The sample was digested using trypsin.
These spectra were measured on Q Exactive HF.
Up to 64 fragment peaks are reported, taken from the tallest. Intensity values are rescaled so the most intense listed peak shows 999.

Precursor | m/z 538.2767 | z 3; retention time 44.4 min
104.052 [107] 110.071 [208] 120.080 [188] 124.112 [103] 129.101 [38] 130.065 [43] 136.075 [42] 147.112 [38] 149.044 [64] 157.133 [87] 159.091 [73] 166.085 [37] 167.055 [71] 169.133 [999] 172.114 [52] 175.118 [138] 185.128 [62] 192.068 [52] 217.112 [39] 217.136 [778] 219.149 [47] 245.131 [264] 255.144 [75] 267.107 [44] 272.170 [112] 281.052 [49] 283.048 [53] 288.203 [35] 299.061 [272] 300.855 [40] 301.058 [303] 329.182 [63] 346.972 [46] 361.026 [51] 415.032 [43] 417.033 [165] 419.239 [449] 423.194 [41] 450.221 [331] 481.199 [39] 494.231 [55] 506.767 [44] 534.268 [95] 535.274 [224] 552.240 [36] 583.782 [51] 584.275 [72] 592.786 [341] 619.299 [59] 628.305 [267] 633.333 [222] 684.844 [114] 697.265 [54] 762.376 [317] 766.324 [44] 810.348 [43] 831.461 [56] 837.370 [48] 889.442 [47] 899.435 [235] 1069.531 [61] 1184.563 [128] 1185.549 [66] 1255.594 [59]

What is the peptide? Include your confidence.
LMLAN(deam)GLHEVDFPR
Conf.: secure
Close rivals: none in contention

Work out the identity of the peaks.
a2 = 217.136 | y3 = 419.239 | y10++ = 592.786 | y7++ = 450.221 | y6 = 762.376 | y11++ = 628.305 | b2 = 245.131 | y7 = 899.435 | y9++ = 535.274 | y5 = 633.333 | Imm-H = 110.071 | Imm-F = 120.080 | y1 = 175.118 | y10 = 1184.563 | y12++ = 684.844 | y2 = 272.170 | Imm-M = 104.052 | y4 = 534.268 | LA-CO internal = 157.133 | y2-NH3 = 255.144 | b6-NH3 = 584.275 | LA internal = 185.128 | y9 = 1069.531 | y11-H2O++ = 619.299 | y11 = 1255.594 | y10-H2O++ = 583.782 | y8++ = 506.767 | HE internal = 267.107 | N(deam)GLH internal = 423.194 | HEVD internal = 481.199

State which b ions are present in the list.
b2.